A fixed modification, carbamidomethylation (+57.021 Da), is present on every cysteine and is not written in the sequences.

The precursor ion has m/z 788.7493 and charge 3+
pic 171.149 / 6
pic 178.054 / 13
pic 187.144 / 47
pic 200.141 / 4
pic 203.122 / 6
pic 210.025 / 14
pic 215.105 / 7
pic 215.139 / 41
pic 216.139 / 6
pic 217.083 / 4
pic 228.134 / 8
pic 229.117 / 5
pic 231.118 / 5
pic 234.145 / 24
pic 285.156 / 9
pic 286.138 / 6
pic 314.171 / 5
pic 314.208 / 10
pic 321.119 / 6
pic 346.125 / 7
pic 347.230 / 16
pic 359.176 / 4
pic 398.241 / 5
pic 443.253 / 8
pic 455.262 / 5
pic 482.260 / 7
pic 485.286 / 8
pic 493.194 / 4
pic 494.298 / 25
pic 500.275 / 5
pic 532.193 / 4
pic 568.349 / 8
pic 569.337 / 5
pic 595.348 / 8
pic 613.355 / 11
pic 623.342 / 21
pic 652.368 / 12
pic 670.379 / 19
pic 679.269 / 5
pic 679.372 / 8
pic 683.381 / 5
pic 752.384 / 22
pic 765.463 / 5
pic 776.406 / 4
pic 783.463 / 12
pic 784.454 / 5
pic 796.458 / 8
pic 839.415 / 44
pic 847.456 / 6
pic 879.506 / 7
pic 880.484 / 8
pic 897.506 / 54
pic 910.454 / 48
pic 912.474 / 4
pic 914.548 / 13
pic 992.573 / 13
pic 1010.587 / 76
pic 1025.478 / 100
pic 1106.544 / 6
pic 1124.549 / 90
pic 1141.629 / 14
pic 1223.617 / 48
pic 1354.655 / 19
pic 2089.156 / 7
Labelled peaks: y2 +SK 234.145 | y3 +L 347.230 | y4 +F 494.298 | y5 +E 623.342 | y6 +E 752.384 | y7 +S 839.415 | y8 +A 910.454 | y9 +D 1025.478 | y10 +V 1124.549 | y11 +V 1223.617 | y12 +M 1354.655 | b2 +TL 215.139 | b3 +V 314.208 | b4 +E 443.253 | b5 +G 500.275 | b6 +L 613.355 | b7 +G 670.379 | b8 +I 783.463 | b9 +N 897.506 | b10 +L 1010.587 | b11 +M 1141.629 | y10-H2O 1106.544 | b5-H2O 482.260 | b6-H2O 595.348 | b7-H2O 652.368 | b9-NH3 880.484 | b10-H2O 992.573 | a2 187.144 | int(IN-CO) 200.141 | int(MV-CO) 203.122 | int(VD) 215.105 | int(SE) 217.083 | int(IN) 228.134 | int(VE) 229.117 | int(MV) 231.118 | int(GIN) 285.156 | int(VEG) 286.138 | int(VVD) 314.171 | int(SEE) 346.125 | int(NLM) 359.176 | int(LGIN) 398.241 | int(SEEF) 493.194
Interpretation: TLVEGLGINLMVVDASEEFLSK (99%)
Calculated mass: 2363.2294 Da
Precursor error: -1.4 ppm
Explained intensity: 86%
Bonds covered: 19 of 21
Measured neutral mass: 2363.226 Da

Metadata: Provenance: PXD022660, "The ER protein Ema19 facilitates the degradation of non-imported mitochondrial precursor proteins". Species listed for the study: Chlamydomonas reinhardtii and Saccharomyces cerevisiae. Sample conditions: material: cell lysate; medium: full medium with 2% glucose; extract: GFP-Trap co-immunoprecipitation, on-bead tryptic digest. Protein digestion was performed with trypsin. Mass spectrometer: Q Exactive HF. Peaks come from MaxQuant's processed lists, in which most multiply charged fragments are given as 1+.